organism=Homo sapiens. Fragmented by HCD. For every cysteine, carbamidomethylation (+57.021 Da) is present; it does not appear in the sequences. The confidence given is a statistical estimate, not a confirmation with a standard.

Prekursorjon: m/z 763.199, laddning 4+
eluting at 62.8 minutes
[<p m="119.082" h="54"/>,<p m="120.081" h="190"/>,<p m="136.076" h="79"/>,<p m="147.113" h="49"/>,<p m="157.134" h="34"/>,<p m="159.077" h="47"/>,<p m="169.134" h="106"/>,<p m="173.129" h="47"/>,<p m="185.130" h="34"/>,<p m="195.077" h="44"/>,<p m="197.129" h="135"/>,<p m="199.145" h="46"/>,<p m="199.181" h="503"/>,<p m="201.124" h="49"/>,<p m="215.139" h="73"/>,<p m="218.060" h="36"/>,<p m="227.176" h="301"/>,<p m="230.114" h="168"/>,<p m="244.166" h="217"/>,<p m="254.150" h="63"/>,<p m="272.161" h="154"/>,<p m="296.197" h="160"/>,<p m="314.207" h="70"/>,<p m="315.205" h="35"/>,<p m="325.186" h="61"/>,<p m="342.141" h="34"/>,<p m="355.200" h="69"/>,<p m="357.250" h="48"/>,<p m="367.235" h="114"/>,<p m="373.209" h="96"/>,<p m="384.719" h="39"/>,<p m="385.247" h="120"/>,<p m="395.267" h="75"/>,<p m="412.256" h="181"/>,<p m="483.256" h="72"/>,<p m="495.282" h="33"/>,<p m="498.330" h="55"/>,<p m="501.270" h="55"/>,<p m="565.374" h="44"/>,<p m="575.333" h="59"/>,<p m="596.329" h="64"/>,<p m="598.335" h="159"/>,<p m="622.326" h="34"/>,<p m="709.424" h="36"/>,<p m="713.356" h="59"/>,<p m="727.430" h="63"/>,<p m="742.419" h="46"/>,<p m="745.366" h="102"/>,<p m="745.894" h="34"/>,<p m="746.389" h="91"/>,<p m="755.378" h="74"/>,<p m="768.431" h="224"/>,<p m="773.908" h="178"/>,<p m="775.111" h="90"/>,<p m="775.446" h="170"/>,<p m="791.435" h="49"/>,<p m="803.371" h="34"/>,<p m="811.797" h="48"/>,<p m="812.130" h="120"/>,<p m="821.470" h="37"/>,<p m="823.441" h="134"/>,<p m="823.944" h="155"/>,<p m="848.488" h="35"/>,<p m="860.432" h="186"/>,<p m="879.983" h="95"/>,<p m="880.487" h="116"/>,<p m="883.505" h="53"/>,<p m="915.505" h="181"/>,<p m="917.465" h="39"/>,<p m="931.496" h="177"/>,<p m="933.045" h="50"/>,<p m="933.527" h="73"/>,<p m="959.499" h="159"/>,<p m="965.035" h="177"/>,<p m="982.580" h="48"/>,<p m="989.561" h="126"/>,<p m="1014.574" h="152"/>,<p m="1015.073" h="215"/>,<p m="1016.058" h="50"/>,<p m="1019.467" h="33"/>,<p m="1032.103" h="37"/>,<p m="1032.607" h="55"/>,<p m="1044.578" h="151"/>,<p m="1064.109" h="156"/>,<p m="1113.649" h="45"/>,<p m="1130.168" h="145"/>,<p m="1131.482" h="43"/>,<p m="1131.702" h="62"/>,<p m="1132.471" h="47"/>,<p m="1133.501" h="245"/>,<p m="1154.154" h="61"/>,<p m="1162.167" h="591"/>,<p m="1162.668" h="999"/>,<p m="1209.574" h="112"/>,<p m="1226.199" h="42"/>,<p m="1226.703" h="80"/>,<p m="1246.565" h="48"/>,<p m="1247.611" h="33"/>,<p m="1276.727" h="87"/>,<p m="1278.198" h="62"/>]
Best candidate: ILSAITQPVVVVAIVGLYRTGKSYLM[Oxidation]NK, probability 99%
Intensity explained: 56%
Bond coverage: 15 of 27
Observed mass: 3048.767 Da
Assignments: 147.11: y1, 773.91: y13^2+, 823.44: y14^2+, 879.98: y15^2+, 915.51: y16^2+, 965.04: y17^2+, 1014.57: y18^2+, 1064.11: y19^2+, 1113.65: y20^2+, 1162.17: y21^2+, 775.11: y21^3+, 1226.20: y22^2+, 1276.73: y23^2+, 227.18: b2, 314.21: b3, 385.25: b4, 498.33: b5, 727.43: b7, 883.51: y16-CH4SO^2+, 1032.10: y19-CH4SO^2+, 1130.17: y21-CH4SO^2+, 296.20: b3-H2O, 367.24: b4-H2O, 709.42: b7-H2O, 1131.70: b22-NH3^2+, 199.18: a2, 357.25: a4, 254.15: int LSA-H2O, 272.16: int LSA, 325.19: int QPV, 373.21: int SAIT, 395.27: int PVVV, 565.37: int PVVVVA, 136.08: imm. Y, 775.45: y21^3+ M+1, 823.94: y14^2+ M+1, 880.49: y15^2+ M+1, 1015.07: y18^2+ M+1, 1032.61: y19-CH4SO^2+ M+1, 1162.67: y21^2+ M+1, 1226.70: y22^2+ M+1